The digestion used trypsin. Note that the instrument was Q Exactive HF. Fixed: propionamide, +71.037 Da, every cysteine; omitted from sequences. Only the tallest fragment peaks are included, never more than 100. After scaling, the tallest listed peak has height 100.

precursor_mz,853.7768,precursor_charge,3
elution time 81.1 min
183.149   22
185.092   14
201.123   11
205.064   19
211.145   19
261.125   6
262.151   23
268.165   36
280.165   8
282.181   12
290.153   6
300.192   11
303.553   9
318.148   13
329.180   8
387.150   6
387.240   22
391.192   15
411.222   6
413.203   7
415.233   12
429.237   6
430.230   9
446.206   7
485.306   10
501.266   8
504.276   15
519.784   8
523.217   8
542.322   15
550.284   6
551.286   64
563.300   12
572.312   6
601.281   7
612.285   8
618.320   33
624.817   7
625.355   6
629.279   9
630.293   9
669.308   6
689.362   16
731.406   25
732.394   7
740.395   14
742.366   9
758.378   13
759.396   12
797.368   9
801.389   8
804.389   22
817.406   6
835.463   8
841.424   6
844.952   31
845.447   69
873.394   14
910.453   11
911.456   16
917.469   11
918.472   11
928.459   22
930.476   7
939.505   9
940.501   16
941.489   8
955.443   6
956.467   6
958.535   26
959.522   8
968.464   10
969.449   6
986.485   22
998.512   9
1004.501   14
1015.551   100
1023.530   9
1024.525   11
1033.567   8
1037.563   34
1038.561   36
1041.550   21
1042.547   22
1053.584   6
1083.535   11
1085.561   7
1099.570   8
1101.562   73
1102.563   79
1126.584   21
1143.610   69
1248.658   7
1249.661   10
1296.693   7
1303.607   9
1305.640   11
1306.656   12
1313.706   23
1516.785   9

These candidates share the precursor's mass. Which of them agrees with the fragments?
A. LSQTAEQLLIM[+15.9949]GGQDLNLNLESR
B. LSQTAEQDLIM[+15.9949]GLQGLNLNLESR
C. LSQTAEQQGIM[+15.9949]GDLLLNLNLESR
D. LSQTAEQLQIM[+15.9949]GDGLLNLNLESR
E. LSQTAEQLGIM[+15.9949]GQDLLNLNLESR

Best fit: B
b and y ion matches: 13 for A, 20 for B, 12 for C, 13 for D and 15 for E.

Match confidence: secure
Peak labels: b2 (201.123), y2 (262.151), int. IM[+15.9949]G (318.148), b3 (329.180), y3 (391.192), b4-NH3 (413.203), b4 (430.230), int. M[+15.9949]GLQ (446.206), b5 (501.266), y4 (504.276), y10-H2O++ (563.300), y10++ (572.312), y5 (618.320), y6 (731.406), b7 (758.378), y15-NH3++ (835.463), y7 (845.447), b8 (873.394), y8-NH3 (941.489), y8 (958.535), b9-H2O (968.464), b9-NH3 (969.449), b9 (986.485), y9-NH3 (998.512), y9 (1015.551), b10 (1099.570), y10-NH3 (1126.584), y10 (1143.610), y12-NH3 (1296.693), b12 (1303.607), y12 (1313.706)